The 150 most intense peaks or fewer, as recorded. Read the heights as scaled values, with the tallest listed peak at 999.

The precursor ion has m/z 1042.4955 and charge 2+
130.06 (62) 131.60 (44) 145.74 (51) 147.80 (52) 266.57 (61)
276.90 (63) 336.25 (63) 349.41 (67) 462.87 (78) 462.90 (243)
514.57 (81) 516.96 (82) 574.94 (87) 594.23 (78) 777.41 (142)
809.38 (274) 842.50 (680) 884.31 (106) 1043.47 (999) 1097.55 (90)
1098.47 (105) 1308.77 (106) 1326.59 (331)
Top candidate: LAASAASSVEVSSDPFAM[Oxidation]EAK
Match probability: 60%
Other contenders: other (confidence 40%)
Peak labels: 809.38 = y7; 1098.47 = y10; 1326.59 = y12

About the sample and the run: Sample origin: Arabidopsis thaliana. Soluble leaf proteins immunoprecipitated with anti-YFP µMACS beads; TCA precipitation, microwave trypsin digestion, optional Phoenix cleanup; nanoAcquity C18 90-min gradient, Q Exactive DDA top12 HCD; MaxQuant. The sample: strain: Col-0; extract: anti-YFP co-immunoprecipitate. Protein cleavage by trypsin. Spectra were acquired on Q Exactive. Fragment peaks have been charge-reduced to 1+ wherever their charge could be determined.